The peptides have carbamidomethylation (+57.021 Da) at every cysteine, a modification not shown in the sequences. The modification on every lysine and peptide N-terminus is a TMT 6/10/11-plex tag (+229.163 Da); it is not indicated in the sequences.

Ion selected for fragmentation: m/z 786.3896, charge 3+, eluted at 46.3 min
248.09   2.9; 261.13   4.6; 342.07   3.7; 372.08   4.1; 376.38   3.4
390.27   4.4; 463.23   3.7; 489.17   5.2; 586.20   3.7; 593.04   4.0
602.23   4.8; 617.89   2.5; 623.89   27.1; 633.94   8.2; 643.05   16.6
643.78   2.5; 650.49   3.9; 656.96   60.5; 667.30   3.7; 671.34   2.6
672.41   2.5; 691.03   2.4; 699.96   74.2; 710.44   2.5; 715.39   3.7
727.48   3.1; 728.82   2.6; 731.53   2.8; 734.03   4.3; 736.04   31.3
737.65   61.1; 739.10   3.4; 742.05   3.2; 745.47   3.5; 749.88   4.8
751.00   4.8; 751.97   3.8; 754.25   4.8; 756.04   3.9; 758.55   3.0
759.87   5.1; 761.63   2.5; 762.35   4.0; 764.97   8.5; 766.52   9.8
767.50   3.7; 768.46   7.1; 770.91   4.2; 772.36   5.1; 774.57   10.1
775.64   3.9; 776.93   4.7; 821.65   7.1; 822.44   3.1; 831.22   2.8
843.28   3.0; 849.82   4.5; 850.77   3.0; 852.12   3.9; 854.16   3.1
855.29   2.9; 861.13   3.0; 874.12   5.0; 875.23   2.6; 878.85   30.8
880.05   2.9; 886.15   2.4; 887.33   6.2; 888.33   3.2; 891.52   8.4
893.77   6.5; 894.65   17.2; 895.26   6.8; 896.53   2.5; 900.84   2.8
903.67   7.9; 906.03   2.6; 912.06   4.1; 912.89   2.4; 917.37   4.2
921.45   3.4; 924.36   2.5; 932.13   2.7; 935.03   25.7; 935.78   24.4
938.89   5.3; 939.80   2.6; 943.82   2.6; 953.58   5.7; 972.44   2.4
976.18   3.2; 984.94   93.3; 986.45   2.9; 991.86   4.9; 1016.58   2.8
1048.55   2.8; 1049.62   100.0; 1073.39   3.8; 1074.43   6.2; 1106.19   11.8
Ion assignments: {"y_2": 261.13, "y_3": 390.27, "y_4": 489.17, "b_10-H2O^2": 633.94, "b_10^2": 643.05, "y_6": 715.39, "b_12^2": 736.04, "b_15^2": 878.85, "b_16^2": 935.03, "b_17^2": 984.94, "y_9": 1016.58}
Hits:
- SVHCQAGDTVGEGDLLVELE: confident, 99%
Chemical formula: C96[13C]4H162N25[15N]O37S | Calculated monoisotopic mass: 2356.1419 Da | Mass error: +2.1 ppm | Explained intensity: 24% | Bonds covered: 8 of 19 | Source protein: Propionyl-CoA carboxylase alpha chain, mitochondrial (PCCA, P05165)

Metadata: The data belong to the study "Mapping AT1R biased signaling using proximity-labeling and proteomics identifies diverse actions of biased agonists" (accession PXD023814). Organism of origin: Homo sapiens. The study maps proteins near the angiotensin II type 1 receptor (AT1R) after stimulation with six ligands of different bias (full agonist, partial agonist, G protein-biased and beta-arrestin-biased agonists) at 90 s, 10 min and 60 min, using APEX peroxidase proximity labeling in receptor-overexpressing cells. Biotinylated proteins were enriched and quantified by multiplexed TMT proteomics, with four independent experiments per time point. Recorded for this sample: material: cells (streptavidin-enriched proximity-labeled proteins); genotype: doxycycline-inducible AT1R-APEX overexpression; extract: biotin-streptavidin enrichment; method: TMT multiplexed labeling, Orbitrap. Proteins were digested with trypsin. Fragmentation was carried out by CID. Fragment masses are of low resolution, good to about 0.5 m/z.